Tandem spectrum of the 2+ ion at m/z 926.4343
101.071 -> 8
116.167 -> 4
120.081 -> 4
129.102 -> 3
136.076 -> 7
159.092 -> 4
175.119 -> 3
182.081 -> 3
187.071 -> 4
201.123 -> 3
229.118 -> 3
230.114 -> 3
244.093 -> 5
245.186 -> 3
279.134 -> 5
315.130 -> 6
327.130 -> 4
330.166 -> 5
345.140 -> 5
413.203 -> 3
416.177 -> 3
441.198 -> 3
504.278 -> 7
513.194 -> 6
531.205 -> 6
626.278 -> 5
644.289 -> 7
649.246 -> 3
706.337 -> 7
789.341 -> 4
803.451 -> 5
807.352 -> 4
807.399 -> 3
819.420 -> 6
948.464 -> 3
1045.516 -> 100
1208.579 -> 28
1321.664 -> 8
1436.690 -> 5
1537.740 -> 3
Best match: ADQTDLYPELSDELSR (confidence 99%)
Modifications: none
Elemental formula: C78H122N20O32
Mass error: +0.3 ppm
Bond coverage: 11 of 15
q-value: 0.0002
Order not fixed by the main ion series: A1-D2, S11-D12, E13-S15
Annotation:
101.071,imm Q
136.076,imm Y
175.119,y1
187.071,b2
201.123,LS internal
229.118,DL internal
230.114,QT internal
244.093,DQ internal
315.130,b3
327.130,DQT-H2O internal
330.166,TDL internal
345.140,DQT internal
416.177,b4
504.278,y4
513.194,b5-H2O
531.205,b5
626.278,b6-H2O
644.289,b6
706.337,y6
789.341,b7-H2O
807.352,b7
819.420,y7
948.464,y8
1045.516,y9
1208.579,y10
1321.664,y11
1436.690,y12
1537.740,y13

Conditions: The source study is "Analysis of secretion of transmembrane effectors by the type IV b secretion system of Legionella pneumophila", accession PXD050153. In terms of species, the sample is from Legionella pneumophila. Digestion: trypsin. Acquired on Q Exactive with HCD.